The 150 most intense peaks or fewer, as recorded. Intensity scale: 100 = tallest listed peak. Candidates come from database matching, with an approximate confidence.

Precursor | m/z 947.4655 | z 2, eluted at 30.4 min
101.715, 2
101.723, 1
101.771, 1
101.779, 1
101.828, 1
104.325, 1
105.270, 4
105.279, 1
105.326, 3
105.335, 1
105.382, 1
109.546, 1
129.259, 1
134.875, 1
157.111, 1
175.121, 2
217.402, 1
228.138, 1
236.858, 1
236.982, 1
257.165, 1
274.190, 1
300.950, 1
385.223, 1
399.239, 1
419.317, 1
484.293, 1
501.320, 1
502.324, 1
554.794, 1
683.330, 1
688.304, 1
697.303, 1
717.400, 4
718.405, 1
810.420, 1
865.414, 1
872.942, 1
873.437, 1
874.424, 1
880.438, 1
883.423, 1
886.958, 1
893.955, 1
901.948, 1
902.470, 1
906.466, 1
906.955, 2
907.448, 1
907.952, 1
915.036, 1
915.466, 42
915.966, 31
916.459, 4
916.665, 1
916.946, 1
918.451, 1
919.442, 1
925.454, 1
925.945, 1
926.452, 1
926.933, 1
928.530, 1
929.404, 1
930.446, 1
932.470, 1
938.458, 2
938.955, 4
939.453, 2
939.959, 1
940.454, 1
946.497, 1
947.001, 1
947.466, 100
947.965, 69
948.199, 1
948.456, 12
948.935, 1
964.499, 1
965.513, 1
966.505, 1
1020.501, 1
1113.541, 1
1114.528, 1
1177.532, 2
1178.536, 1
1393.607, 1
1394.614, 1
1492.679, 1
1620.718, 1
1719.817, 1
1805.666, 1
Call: RLEAM[Oxidation]QESTDSEVQVR
Confidence: fairly high
PTMs: oxidation on M5 | Elemental formula: C75H128N24O31S | Monoisotopic mass: 1892.8898 Da | Matched intensity: 75% | Measured neutral mass: 1892.916 Da | Residues the ladder does not order: R1-E3, A4-E7, S8-D10, S11-E12
Assignments: 175.121 [y1] | 274.190 [y2] | 501.320 [y4] | 717.400 [y6] | 1020.501 [y9] | 399.239 [b3] | 874.424 [b7] | 1177.532 [b10] | 1393.607 [b12] | 697.303 [b12^2] | 1492.679 [b13] | 1620.718 [b14] | 1719.817 [b15] | 157.111 [y1-H2O] | 257.165 [y2-NH3] | 385.223 [y3-NH3] | 484.293 [y4-NH3] | 915.466 [y8-H2O] | 810.420 [b7-CH4SO] | 688.304 [b12-H2O^2] | 938.458 [precursor-H2O^2] | 938.955 [precursor-NH3^2] | 947.466 [precursor^2] | 228.138 [int. VQ] | 502.324 [y4+i] | 718.405 [y6+i] | 939.453 [precursor-NH3^2+i] | 939.959 [precursor-NH3^2+2i] | 940.454 [precursor-NH3^2+3i] | 947.965 [precursor^2+i] | 1178.536 [b10+i] | 1394.614 [b12+i]

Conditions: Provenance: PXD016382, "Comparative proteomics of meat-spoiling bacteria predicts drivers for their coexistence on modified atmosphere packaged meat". Experimental condition: material: bacterial cells; medium: meat simulation medium; time: exponential growth phase. Enzymatic digestion was performed using trypsin. Fragment spectra were generated by HCD and measured on Q Exactive HF-X.